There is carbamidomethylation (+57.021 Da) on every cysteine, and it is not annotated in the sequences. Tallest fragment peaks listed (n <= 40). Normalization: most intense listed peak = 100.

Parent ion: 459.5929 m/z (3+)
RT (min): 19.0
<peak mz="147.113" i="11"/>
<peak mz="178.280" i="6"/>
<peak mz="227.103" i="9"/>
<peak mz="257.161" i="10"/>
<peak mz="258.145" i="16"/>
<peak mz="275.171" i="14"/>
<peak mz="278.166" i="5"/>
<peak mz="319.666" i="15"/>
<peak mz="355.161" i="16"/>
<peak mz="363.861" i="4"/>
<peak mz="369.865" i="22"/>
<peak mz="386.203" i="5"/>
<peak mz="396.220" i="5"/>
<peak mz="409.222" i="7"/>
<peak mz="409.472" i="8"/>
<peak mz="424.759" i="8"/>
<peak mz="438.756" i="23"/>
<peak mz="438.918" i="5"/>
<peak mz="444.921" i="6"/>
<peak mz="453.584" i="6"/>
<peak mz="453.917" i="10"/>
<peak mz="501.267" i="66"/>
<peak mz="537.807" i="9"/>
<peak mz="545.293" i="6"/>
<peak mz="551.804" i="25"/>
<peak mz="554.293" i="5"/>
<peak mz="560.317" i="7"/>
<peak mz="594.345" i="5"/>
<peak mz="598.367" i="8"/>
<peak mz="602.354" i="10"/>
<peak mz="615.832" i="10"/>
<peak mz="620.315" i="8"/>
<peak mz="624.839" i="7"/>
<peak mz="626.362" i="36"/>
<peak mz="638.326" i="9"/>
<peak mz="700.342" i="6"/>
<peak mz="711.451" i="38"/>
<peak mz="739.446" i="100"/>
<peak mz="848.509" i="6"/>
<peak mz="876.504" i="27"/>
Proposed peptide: LRTSPALHPEQK - very high, 99%
Precursor error: -0.2 ppm | Protein: Activating signal cointegrator 1 complex subunit 2 (ASCC2, Q9H1I8) | Residues: 21-32 | Neutral mass: 1375.757 Da
Fragment matches: {"147.113": "y(1)", "227.103": "internal-PE", "257.161": "y(2)-H2O", "258.145": "y(2)-NH3", "275.171": "y(2)", "278.166": "b(5)++", "319.666": "y(5)++", "355.161": "internal-PEQ", "369.865": "y(10)+++", "386.203": "y(3)-H2O", "438.756": "b(8)++", "453.917": "parent-NH3+++", "501.267": "y(4)", "545.293": "y(10)-H2O++", "551.804": "b(10)++", "554.293": "y(10)++", "598.367": "a(6)", "615.832": "b(11)++", "620.315": "y(5)-H2O", "626.362": "b(6)", "638.326": "y(5)", "711.451": "a(7)", "739.446": "b(7)", "848.509": "a(8)", "876.504": "b(8)"}

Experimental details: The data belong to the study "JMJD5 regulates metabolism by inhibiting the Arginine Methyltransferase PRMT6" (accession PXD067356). Species listed for the study: Homo sapiens and Mus musculus. Sample conditions: genotype: JMJD5 catalytically dead mutant. Digestion was done with trypsin. Peptides were fragmented with HCD and the spectra were recorded on Orbitrap Fusion Lumos.